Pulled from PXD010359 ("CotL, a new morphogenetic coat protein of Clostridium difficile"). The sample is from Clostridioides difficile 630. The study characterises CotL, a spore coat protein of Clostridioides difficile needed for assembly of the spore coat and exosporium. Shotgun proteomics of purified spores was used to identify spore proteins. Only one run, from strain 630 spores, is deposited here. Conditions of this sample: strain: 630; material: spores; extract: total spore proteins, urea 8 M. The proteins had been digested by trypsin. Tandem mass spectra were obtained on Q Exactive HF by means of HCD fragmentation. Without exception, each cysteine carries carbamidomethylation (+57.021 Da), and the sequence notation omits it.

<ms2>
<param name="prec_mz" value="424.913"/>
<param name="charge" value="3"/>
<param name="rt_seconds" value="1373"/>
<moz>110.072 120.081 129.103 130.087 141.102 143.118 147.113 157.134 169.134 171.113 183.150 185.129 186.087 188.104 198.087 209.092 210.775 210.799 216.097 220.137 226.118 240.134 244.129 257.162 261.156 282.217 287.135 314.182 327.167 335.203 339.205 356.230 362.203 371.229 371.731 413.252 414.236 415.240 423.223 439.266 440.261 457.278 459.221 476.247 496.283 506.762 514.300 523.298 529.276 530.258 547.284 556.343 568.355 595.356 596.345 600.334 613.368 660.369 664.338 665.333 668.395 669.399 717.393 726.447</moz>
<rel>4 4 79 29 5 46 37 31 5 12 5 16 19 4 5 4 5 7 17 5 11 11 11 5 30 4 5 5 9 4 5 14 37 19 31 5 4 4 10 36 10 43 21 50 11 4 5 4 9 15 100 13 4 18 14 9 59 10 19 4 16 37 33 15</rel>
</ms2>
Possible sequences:
  KQVTVGLANTNK | 0.99
Modified residues: none | Monoisotopic mass: 1271.7197 Da | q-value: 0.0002 | From protein: serine-type D-Ala-D-Ala carboxypeptidase (dacF, Q18BF4) | Protein positions: 209-220 | Taxon: Clostridioides difficile
Matched peaks:
  147.113 y1
  261.156 y2
  362.203 y3
  476.247 y4
  547.284 y5
  660.369 y6
  717.393 y7
  257.162 b2
  356.230 b3
  457.278 b4
  556.343 b5
  613.368 b6
  726.447 b7
  129.103 y1-H2O
  130.087 y1-NH3
  244.129 y2-NH3
  459.221 y4-NH3
  529.276 y5-H2O
  530.258 y5-NH3
  240.134 b2-NH3
  339.205 b3-NH3
  439.266 b4-H2O
  220.137 b4-H2O++
  595.356 b6-H2O
  596.345 b6-NH3
  143.118 internal GL-CO
  157.134 internal LA-CO
  171.113 internal GL
  185.129 internal LA
  186.087 internal AN
  188.104 internal NT-CO
  198.087 internal NT-H2O
  216.097 internal NT
  287.135 internal ANT
  371.229 internal TVGL